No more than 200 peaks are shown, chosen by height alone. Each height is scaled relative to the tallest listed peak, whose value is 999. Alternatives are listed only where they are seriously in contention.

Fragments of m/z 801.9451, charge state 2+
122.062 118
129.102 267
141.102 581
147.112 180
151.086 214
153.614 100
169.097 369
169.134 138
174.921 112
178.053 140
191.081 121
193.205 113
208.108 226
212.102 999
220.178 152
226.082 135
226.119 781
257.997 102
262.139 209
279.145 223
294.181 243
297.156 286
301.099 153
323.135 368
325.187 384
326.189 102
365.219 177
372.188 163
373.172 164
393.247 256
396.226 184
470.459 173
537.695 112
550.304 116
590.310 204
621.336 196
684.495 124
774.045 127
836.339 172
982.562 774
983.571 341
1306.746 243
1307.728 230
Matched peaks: 982.562 = y9+; 141.102 = a2+; 325.187 = int PNL; 169.097 = b2+; 983.571 = y9+ iso1; 297.156 = b3+; 129.102 = y1-H2O+; 393.247 = int PPVV; 1306.746 = y12+; 294.181 = int PPV; 279.145 = b3-H2O+; 151.086 = b2-H2O+; 262.139 = y2+; 590.310 = y5+; 621.336 = b6+; 147.112 = y1+; 373.172 = y3-NH3+; 372.188 = y3-H2O+; 326.189 = int PNL iso1
Call: APQPNLPPVVTVQDK
Est. probability: 0.90
Close rivals: none close
Mods: none
Precursor error: -1.3 ppm
Cleavages seen: 6 of 14
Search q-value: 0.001
Neutral mass: 1601.876 Da

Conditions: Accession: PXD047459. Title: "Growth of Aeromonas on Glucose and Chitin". The study covers Aeromonas bestiarum and Aeromonas rivuli. Two Aeromonas strains found in drinking water distribution systems were grown in biological triplicate shake flasks on M9 minimal medium with either glucose or amorphous chitin as the sole carbon (and, for chitin, nitrogen) source. Cell pellets and culture supernatants (secretome) were harvested at the growth plateau and analysed by label-free quantitative shotgun proteomics. The aim was to find the enzymes, transporters and pathways used to degrade and use chitin. Experimental condition: strain: DSM 13956; material: culture supernatant (secretome); medium: M9 minimal medium with amorphous chitin 0.5 g/L. The protein sample was treated with trypsin for digestion. Measured on Q Exactive HF (HCD).